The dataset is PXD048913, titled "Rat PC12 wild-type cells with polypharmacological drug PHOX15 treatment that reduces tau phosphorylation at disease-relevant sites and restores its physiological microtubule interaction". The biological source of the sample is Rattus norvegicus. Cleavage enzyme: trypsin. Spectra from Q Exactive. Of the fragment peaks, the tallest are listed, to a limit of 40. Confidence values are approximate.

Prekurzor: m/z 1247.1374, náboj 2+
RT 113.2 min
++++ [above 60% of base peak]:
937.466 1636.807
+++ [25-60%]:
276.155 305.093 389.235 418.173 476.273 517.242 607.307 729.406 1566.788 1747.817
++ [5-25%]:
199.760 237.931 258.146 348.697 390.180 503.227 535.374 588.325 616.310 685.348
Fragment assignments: y2 at 276.155, y3 at 389.235, y4 at 476.273, y5 at 607.307, y9 at 937.466, y16 at 1636.807, b5 at 503.227, b6 at 616.310, b7 at 729.406, y2-H2O at 258.146, int(C(+57.02)SG) at 305.093, int(C(+57.02)SGL) at 418.173
Putative IDs:
1. VVC(+57.02)SGLLQASNSNLISGSVMSIEK (prob. 90%)
Modifications: carbamidomethylation on C3; Elemental formula: C104H181N29O37S2; Precursor mass error: -0.5 ppm; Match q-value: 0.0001